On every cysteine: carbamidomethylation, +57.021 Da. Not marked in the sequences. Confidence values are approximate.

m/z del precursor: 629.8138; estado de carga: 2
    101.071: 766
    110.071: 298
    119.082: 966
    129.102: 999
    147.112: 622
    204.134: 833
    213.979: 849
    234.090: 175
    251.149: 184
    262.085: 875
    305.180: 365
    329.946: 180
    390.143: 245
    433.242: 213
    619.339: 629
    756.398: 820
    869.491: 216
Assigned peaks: 147.11 y1, 204.13 y2, 305.18 y3, 433.24 y4, 619.34 y6, 756.40 y7, 869.49 y8, 262.09 b2, 390.14 b3, 129.10 y1-H2O, 234.09 a2, 251.15 int. LH, 101.07 Q immonium, 110.07 H immonium
Plausible peptides:
#1 TCQLHSVQTGK [99%]
Chemical formula: C51H87N17O18S | Calculated monoisotopic mass: 1257.6136 Da | Precursor error: -0.4 ppm | Bonds covered: 8 of 10 | From protein: Cystatin domain-containing protein (DPMN_051147, A0A9D4CHD3) | Measured neutral mass: 1257.613 Da | Order not shown by the fragments: T1-C2, S6-V7

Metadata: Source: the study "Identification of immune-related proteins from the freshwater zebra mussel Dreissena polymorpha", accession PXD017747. The origin of the sample is Dreissena polymorpha. The enzyme used for digestion was trypsin. The experiment used Q Exactive HF as its mass spectrometer.